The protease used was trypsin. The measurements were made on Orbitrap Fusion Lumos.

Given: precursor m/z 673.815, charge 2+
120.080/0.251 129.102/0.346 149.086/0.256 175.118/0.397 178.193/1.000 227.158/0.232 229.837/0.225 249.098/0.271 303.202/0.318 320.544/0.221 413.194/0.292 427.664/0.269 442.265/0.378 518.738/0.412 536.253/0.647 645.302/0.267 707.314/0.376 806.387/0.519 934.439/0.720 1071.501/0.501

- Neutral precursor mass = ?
  1345.615 Da [(m/z − 1.00728) × 2].

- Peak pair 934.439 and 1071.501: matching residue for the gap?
  The gap comes to 137.062. The residue that fits is histidine (H), residue mass 137.059.

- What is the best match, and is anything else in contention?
  * FQHQVEMGSQR | 0.99

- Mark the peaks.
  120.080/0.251[imm F] 129.102/0.346[unknown] 149.086/0.256[unknown] 175.118/0.397[y(1)] 178.193/1.000[unknown] 227.158/0.232[unknown] 229.837/0.225[unknown] 249.098/0.271[unknown] 303.202/0.318[unknown] 320.544/0.221[unknown] 413.194/0.292[b(3)] 427.664/0.269[unknown] 442.265/0.378[unknown] 518.738/0.412[unknown] 536.253/0.647[y(9) 2+] 645.302/0.267[unknown] 707.314/0.376[y(6)] 806.387/0.519[y(7)] 934.439/0.720[y(8)] 1071.501/0.501[y(9)]

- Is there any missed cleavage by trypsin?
  Missed sites: 0.